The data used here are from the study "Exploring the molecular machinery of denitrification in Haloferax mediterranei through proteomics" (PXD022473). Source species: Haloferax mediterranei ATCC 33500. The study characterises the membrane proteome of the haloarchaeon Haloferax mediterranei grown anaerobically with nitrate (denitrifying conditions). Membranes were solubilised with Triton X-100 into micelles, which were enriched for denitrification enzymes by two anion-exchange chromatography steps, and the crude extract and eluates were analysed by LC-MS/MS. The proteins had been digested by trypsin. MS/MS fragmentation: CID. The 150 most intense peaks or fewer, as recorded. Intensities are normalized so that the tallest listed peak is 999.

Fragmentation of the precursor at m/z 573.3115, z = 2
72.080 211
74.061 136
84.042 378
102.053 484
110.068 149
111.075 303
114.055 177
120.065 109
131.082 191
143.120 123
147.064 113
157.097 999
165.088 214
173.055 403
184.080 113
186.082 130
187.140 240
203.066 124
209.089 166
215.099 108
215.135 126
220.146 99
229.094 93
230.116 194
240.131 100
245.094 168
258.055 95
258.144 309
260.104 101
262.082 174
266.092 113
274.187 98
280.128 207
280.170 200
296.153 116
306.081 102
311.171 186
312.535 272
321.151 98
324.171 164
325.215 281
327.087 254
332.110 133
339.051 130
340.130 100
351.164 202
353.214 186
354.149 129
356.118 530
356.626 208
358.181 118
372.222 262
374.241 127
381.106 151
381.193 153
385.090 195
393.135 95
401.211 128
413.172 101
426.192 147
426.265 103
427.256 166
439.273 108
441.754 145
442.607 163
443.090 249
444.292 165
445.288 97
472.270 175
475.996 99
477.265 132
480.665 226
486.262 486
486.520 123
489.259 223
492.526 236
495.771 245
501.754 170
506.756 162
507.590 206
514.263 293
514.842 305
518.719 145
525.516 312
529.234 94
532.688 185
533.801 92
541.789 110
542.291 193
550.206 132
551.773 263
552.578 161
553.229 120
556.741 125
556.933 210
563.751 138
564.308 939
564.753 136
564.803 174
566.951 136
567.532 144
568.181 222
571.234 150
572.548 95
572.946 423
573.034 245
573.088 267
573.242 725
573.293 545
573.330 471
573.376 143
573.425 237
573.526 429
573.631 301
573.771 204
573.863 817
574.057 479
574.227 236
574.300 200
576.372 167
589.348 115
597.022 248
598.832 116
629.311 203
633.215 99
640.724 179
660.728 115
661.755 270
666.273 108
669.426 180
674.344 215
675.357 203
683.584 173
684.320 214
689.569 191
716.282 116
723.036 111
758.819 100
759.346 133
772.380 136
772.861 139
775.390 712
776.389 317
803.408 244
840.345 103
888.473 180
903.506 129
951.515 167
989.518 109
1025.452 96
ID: GVTLTDDGIVR
Probability: 0.99
Modifications: none
Elemental formula: C48H84N14O18
Mass error: -0.3 ppm
Matched intensity: 19%
Bond coverage: 7 of 10
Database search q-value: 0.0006
Protein: Transcriptional regulator (troR, I3R2U3)
Species: Haloferax mediterranei
Measured neutral mass: 1144.608 Da
Stretches of unproven order: G1-V2, V10-R11
What each peak is:
- 72.080: imm V
- 74.061: imm T
- 157.097: b2+
- 240.131: b3-H2O+
- 258.144: b3+
- 274.187: y2+
- 353.214: b4-H2O+
- 444.292: y4+
- 472.270: b5+
- 486.262: y9-H2O++
- 542.291: y5-NH3+
- 564.308: precursor-H2O++
- 674.344: y6+
- 684.320: b7-H2O+
- 759.346: b8+
- 775.390: y7+
- 776.389: y7+ 13C
- 888.473: y8+
- 989.518: y9+